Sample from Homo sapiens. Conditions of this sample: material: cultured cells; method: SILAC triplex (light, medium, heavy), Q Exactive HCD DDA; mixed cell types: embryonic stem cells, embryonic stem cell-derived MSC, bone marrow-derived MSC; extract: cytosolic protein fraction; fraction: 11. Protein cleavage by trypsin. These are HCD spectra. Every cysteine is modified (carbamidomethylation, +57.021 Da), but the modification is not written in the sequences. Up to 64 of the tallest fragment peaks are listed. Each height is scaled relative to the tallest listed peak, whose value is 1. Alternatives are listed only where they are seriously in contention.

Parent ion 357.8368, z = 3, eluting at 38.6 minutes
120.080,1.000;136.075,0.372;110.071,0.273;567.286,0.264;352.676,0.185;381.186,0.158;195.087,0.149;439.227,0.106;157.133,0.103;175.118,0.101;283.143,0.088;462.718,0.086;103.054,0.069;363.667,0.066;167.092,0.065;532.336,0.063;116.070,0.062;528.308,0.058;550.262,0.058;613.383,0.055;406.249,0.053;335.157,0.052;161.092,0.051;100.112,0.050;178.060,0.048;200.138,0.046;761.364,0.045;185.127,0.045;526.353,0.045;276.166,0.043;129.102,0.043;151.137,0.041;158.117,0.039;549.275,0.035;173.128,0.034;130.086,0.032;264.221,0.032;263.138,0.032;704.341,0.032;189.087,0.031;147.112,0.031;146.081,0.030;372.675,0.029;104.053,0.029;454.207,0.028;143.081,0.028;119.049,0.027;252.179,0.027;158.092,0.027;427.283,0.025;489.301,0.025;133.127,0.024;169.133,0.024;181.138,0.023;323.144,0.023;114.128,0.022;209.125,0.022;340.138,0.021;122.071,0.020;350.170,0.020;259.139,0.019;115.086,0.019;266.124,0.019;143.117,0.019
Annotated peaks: 120.080 (imm F); 136.075 (imm Y); 110.071 (imm H); 567.286 (y4); 352.676 (y5++); 381.186 (y6++); 195.087 (internal-GH); 439.227 (y3); 175.118 (y1); 283.143 (a2); 462.718 (y7++); 167.092 (internal-GH-CO); 550.262 (y4-NH3); 761.364 (y6); 276.166 (y2); 549.275 (y4-H2O); 704.341 (y5); 372.675 (y6-NH3++); 454.207 (y7-NH3++); 158.092 (y1-NH3); 323.144 (internal-GHQ); 259.139 (y2-NH3); 266.124 (internal-HQ)
Top hit: FYGHQYTR, 0.99
Calculated mass: 1070.4934 Da
Explained intensity: 67%
Source protein: 1-phosphatidylinositol 3-phosphate 5-kinase (PIKFYVE, Q9Y2I7)
Protein positions: 1345-1352
Observed mass: 1070.489 Da